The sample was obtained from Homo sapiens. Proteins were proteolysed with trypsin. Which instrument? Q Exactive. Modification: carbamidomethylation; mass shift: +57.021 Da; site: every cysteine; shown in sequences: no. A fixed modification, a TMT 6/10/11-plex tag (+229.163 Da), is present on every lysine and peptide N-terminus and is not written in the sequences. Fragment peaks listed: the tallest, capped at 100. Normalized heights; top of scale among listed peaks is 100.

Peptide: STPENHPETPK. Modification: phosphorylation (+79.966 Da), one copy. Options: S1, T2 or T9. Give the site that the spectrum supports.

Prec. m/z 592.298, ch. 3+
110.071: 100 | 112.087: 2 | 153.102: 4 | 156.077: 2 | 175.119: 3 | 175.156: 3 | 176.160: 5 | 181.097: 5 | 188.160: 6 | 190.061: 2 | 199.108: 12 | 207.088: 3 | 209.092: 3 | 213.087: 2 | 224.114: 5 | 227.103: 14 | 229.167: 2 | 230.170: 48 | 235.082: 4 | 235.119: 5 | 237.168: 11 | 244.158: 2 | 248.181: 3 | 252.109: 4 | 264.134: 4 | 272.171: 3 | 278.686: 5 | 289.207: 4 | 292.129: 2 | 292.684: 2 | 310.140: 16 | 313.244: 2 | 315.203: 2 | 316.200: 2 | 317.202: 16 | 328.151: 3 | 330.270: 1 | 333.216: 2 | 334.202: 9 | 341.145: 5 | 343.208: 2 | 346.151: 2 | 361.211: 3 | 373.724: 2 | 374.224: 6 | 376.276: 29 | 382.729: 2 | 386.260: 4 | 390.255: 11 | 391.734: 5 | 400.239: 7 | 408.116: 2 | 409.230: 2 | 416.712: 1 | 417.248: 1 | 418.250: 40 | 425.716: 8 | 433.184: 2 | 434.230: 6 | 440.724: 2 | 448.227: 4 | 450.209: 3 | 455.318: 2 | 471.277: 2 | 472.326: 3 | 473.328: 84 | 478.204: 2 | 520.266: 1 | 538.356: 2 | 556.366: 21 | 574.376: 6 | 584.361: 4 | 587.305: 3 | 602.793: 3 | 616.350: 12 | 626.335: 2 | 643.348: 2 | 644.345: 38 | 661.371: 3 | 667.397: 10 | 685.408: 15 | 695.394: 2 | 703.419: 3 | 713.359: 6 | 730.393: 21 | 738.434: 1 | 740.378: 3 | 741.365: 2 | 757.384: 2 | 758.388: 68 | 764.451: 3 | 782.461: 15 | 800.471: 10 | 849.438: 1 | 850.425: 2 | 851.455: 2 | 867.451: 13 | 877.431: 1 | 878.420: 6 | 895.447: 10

Looking at b2 at 418.250, b4 at 644.345 and b5 at 758.388, the match is with T9, not with T2. The modification must be on T9, not on S1, to fit b2 at 418.250, b4 at 644.345 and b5 at 758.388. site: T9 | peptide: STPENHPET[Phospho]PK.

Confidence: secure
Explained peaks:
m/z 110.07: H immonium
m/z 181.10: internal-TP-H2O
m/z 199.11: internal-TP
m/z 209.09: internal-PE-H2O
m/z 224.11: internal-NH-CO
m/z 227.10: internal-PE
m/z 230.17: tag ion
m/z 235.12: internal-HP
m/z 237.17: y2++
m/z 252.11: internal-NH
m/z 278.69: y3-H3PO4++
m/z 289.21: a1
m/z 310.14: internal-TPE-H2O
m/z 317.20: b1
m/z 328.15: internal-TPE
m/z 341.15: internal-PEN
m/z 343.21: y4-H3PO4++
m/z 376.28: y1
m/z 390.26: a2
m/z 391.73: y5-H3PO4++
m/z 400.24: b2-H2O
m/z 408.12: internal-PET[Phospho]
m/z 418.25: b2
m/z 440.72: y5++
m/z 448.23: b6++
m/z 455.32: y2-H2O
m/z 473.33: y2
m/z 478.20: internal-PENH
m/z 556.37: y3-H3PO4
m/z 602.79: b9-H3PO4++
m/z 616.35: a4
m/z 626.34: b4-H2O
m/z 644.35: b4
m/z 685.41: y4-H3PO4
m/z 730.39: a5
m/z 740.38: b5-H2O
m/z 741.37: b5-NH3
m/z 758.39: b5
m/z 782.46: y5-H3PO4
m/z 867.45: a6
m/z 877.43: b6-H2O
m/z 878.42: b6-NH3
m/z 895.45: b6